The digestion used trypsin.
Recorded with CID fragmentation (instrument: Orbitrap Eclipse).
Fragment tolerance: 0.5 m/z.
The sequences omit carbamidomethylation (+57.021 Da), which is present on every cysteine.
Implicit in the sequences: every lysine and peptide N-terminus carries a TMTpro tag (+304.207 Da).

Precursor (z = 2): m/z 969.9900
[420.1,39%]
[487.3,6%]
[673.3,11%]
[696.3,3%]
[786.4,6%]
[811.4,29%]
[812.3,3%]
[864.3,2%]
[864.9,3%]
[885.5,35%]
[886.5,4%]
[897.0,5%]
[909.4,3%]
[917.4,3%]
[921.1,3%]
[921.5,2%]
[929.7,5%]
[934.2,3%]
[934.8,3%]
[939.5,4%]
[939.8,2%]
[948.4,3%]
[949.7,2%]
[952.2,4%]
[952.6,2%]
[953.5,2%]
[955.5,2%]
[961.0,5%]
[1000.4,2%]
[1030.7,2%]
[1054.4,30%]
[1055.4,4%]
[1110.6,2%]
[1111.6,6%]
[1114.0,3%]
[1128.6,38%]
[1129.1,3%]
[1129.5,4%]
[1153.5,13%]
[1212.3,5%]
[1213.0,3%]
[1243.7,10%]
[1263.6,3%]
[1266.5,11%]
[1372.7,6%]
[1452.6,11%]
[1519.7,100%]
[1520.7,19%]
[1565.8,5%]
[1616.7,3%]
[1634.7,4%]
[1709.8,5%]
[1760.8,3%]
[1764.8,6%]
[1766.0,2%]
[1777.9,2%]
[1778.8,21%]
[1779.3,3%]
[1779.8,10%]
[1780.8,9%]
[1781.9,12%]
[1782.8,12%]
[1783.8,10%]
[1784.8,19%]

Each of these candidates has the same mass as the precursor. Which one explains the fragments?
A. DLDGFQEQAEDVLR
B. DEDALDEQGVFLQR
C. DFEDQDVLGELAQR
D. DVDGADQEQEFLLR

Best fit: C

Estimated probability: 0.99
Explained peaks:
y_13: 1519.7
b_1: 420.1
y_10: 1128.6
y_8: 885.5
b_6: 1054.4
b_4: 811.4
y_13 13C: 1520.7
b_7: 1153.5
y_6: 673.3
b_10: 1452.6
b_8: 1266.5
y_11: 1243.7
y_12: 1372.7
y_4: 487.3
y_7: 786.4
b_13: 1764.8
y_10-NH3: 1111.6
p-H2O^2: 961.0
b_11: 1565.8
y_8 13C: 886.5
b_5: 939.5
b_6 13C: 1055.4
b_4 13C: 812.3
b_3: 696.3
b_13 13C: 1766.0
b_5-H2O: 921.5
y_10-H2O: 1110.6
y_9: 1000.4